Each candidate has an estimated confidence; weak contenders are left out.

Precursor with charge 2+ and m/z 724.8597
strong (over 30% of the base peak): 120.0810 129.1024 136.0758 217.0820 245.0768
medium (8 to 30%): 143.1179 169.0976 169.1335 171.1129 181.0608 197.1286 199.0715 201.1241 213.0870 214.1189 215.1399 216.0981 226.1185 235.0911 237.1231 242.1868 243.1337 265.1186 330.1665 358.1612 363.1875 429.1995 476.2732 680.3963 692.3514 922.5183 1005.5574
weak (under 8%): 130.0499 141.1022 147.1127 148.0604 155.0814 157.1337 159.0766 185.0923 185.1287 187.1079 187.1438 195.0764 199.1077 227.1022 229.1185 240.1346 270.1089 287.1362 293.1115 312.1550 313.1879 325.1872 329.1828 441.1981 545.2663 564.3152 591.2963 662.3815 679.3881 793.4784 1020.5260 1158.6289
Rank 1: DELASQLTDLKSE
Probability correct: 99%
Chemical formula: C60H101N15O26
Precursor mass error: +0.4 ppm
Cleavages seen: 9 of 12
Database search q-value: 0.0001
Source protein: 60S ribosomal protein-like protein L35 (AA0117_g150, A0A177DRK0)
Location: 17-29
Cleavage: one end was not made by the enzyme
What each peak is: {"130.0499": "y1-H2O", "148.0604": "y1", "217.0820": "a2", "235.0911": "y2", "245.0768": "b2", "287.1362": "ASQ internal", "329.1828": "SQL internal", "330.1665": "a3", "358.1612": "b3", "363.1875": "y3", "429.1995": "b4", "476.2732": "y4", "591.2963": "y5", "692.3514": "y6", "1020.5260": "y9"}

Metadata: The sample: organism: Alternaria alternata; material: resting conidia. Digestion enzyme: trypsin. Data acquired on Q Exactive.